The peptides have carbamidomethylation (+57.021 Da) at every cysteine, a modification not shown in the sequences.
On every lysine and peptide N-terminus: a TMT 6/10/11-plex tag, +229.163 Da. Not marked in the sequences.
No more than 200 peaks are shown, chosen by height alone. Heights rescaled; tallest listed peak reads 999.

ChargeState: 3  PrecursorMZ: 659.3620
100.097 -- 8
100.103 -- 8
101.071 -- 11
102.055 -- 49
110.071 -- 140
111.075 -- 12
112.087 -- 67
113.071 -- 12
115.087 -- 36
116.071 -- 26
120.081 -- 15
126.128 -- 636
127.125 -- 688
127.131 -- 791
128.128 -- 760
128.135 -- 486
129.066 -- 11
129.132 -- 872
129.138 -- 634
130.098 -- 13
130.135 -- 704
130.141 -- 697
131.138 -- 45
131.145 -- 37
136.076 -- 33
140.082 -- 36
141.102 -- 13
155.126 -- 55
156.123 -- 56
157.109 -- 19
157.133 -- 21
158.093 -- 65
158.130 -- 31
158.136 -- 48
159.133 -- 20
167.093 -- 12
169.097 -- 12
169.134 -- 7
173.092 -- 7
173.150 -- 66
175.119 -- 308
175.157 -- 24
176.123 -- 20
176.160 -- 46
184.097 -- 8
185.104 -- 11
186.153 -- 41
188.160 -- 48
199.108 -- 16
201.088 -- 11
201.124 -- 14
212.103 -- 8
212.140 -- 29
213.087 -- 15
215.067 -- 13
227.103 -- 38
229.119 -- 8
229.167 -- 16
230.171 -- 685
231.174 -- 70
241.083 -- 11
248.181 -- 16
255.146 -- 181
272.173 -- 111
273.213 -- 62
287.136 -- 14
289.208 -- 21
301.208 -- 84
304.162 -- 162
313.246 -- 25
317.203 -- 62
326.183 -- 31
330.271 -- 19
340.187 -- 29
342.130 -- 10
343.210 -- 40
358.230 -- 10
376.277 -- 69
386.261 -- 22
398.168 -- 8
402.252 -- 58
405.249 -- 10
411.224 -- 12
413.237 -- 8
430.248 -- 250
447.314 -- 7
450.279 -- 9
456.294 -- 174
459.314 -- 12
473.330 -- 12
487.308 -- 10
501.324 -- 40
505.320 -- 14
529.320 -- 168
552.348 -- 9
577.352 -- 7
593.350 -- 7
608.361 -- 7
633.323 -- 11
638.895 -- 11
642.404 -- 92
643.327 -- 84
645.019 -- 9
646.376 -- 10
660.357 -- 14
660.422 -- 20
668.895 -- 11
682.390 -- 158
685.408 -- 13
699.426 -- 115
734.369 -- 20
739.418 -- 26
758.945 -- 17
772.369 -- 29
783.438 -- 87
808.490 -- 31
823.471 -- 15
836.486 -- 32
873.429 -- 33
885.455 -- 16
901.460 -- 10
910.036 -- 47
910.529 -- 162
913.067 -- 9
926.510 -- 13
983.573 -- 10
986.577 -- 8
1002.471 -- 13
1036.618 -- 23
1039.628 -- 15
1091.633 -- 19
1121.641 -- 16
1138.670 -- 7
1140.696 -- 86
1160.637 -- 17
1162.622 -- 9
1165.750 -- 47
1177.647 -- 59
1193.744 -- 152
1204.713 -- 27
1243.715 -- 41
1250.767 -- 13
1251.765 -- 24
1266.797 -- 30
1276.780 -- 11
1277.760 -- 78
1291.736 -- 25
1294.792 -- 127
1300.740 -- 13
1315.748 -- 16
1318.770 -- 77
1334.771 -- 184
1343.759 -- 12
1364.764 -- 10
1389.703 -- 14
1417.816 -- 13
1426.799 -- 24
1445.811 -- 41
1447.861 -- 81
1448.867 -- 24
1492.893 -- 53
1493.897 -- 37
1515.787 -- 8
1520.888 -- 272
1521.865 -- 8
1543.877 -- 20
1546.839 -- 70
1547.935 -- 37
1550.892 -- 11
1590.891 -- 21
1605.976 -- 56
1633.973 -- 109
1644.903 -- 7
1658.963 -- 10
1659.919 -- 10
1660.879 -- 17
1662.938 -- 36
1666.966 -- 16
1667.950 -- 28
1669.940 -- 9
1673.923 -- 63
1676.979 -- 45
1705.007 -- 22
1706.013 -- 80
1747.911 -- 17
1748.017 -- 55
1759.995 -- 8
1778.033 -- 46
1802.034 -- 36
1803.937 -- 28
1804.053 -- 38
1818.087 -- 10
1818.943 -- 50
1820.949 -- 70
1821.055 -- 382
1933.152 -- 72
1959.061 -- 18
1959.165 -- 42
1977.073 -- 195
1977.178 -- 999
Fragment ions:
y1	175.119
y2	304.162
y5	633.323
y6	734.369
y7	1091.633
y8	1204.713
b1	317.203
b4	643.327
b5	772.369
b6	885.455
b8	1343.759
b10	1543.877
y1-H2O	157.109
y1-NH3	158.093
y2-NH3	287.136
y9-H2O	1315.748
b2-H2O	413.237
b9-H2O	1426.799
a1	289.208
immonium E	102.055
immonium R-NH3	112.087
tag ion	230.171
reporter ion	126.128
reporter ion	127.125
reporter ion	127.131
reporter ion	128.128
reporter ion	128.135
reporter ion	129.132
reporter ion	129.138
reporter ion	130.135
reporter ion	130.141
reporter ion	131.138
reporter ion	131.145
y1+i	176.123
tag ion+i	231.174
Best match: SNPDELKTTVEER
Assignment confidence: good, 90%
Formula: C78[13C]8H144N20[15N]2O30 | Error: +0.7 ppm | Matched intensity: 51% | Cleavages seen: 9 of 12 | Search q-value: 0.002 | Source protein: BRCA1-associated protein (BRAP, Q7Z569) | Neutral mass: 1975.064 Da

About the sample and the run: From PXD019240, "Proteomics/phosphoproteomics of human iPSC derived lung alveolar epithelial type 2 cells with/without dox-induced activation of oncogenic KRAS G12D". Material from Homo sapiens was analysed. The sample: strain: iPSC line with NKX2-1 GFP and SFTPC tdTomato reporters; material: iPSC-derived alveolar epithelial type 2 cells; genotype: doxycycline-inducible KRAS G12D in AAVS1; extract: whole proteome; tmt mix: doxycycline vs vehicle. Digestion: trypsin. What were the spectra measured on? Q Exactive HF-X. These are deconvoluted peaks, so an ion of higher charge, the precursor included, can appear at its 1+ m/z.